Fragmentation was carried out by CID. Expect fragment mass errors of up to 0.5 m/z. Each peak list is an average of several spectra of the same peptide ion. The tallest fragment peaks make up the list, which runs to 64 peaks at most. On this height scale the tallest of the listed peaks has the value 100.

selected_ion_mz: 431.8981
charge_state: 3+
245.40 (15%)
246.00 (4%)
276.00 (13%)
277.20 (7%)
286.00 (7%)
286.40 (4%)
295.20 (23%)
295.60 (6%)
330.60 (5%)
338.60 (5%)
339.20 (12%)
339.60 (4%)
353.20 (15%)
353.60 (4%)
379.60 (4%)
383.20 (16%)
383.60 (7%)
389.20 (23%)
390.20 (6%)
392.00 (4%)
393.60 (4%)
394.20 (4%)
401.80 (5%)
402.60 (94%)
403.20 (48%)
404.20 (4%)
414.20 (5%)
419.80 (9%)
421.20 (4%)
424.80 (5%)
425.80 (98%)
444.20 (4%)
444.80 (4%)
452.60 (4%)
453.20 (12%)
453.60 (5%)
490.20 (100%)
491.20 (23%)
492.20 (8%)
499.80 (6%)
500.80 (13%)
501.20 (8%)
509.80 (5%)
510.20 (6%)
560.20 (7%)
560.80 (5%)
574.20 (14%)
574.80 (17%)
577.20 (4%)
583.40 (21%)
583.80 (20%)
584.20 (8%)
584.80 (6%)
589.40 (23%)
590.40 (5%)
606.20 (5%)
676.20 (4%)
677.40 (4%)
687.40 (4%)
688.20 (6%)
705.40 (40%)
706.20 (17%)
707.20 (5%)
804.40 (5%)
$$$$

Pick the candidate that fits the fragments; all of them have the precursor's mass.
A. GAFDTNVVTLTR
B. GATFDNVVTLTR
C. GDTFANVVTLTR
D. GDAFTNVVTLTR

A.

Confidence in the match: 99%
Explained peaks: 389.20 [y3]; 490.20 [y4]; 589.40 [y5]; 401.80 [y7(2+)]; 583.40 [y10(2+)]; 606.20 [b6]; 705.40 [b7]; 353.20 [b7(2+)]; 804.40 [b8]; 402.60 [b8(2+)]; 453.20 [b9(2+)]; 276.00 [b3 or y2]; 500.80 [b10-H2O(2+) or y9-H2O(2+)]; 425.80 [precursor-H2O(3+)]; 390.20 [y3 iso1]; 491.20 [y4 iso1]; 590.40 [y5 iso1]